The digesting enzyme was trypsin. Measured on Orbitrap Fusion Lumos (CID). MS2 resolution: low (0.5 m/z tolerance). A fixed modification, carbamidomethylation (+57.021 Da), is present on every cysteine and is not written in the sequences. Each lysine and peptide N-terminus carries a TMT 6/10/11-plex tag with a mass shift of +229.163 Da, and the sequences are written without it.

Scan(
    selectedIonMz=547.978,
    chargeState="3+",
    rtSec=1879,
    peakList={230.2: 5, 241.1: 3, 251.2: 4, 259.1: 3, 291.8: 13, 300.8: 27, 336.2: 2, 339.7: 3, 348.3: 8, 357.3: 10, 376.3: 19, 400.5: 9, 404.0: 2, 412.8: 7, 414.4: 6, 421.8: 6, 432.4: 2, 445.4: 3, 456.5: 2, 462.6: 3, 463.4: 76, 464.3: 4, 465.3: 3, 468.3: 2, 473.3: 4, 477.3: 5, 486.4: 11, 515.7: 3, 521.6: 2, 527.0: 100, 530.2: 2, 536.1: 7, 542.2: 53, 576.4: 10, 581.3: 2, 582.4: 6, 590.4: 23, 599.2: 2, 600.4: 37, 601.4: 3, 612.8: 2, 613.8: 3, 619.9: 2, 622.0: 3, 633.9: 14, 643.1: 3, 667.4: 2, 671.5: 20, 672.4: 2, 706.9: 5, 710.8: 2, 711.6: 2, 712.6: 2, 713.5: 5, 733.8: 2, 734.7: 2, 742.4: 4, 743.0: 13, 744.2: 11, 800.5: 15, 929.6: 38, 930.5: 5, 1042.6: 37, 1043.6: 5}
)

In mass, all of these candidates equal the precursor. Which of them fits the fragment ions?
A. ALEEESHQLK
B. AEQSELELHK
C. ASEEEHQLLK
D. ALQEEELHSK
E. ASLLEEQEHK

Option: D; peptide: ALQEEELHSK. The b and y ions that match come to 6 for A, 4 for B, 5 for C, 16 for D and 5 for E.

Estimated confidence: 0.99
Assignments:
463.4	y2
542.2	parent-H2O^3+
929.6	b6
600.4	y3
1042.6	b7
300.8	y3^2+
590.4	b8^2+
671.5	b4
376.3	y1
800.5	b5
633.9	b9^2+
486.4	y6^2+
357.3	y4^2+
412.8	y5-H2O^2+
582.4	y3-H2O
421.8	y5^2+
414.4	b2
930.5	b6 isotope
713.5	y4
1043.6	b7 isotope
464.3	y2 isotope
445.4	y2-H2O
601.4	y3 isotope
672.4	b4 isotope